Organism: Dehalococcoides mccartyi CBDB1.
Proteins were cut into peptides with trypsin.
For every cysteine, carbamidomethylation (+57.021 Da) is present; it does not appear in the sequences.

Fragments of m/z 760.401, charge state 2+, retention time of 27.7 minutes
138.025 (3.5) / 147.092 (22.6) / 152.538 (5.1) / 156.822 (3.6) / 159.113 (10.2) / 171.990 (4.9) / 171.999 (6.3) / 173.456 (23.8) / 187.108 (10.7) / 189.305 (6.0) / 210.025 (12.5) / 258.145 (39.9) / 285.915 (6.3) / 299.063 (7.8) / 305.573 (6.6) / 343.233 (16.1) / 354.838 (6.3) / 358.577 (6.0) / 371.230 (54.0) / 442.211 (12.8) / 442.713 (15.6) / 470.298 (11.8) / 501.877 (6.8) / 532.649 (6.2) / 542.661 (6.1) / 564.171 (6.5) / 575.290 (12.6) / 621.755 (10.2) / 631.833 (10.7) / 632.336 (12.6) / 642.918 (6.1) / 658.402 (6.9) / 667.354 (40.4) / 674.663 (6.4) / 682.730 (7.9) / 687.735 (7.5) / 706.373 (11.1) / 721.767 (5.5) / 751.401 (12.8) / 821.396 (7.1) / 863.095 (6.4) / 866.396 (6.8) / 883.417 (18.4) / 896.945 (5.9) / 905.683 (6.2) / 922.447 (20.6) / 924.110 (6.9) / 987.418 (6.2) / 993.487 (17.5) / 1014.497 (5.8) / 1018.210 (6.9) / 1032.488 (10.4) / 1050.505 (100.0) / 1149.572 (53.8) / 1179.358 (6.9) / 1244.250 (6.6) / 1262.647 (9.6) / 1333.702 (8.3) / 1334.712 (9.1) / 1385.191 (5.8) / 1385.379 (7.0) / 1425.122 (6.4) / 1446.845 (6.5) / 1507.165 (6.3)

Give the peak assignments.
159.113  a2
187.108  b2
258.145  b3
343.233  a4
371.230  b4
470.298  b5
575.290  y12(2+)
631.833  y13(2+)
632.336  y13(2+) iso1
667.354  y14(2+)
706.373  y7
751.401  parent-H2O(2+)
821.396  y8
922.447  y9
993.487  y10
1032.488  y11-H2O
1050.505  y11
1149.572  y12
1262.647  y13
1333.702  y14
1334.712  y14 iso1

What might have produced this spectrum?
SVALVGATDKEGSTGK
Probability: 99%

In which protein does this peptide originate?
Acetyl-CoA synthetase (cbdbA1077, A0A916KMQ7), residues 12 to 27.

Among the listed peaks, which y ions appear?
y7, y8, y9, y10, y11, y12, y13 and y14.

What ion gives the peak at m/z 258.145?
m/z 258.145 is due to b3, that is, the first 3 residues (SVA), charge 1+.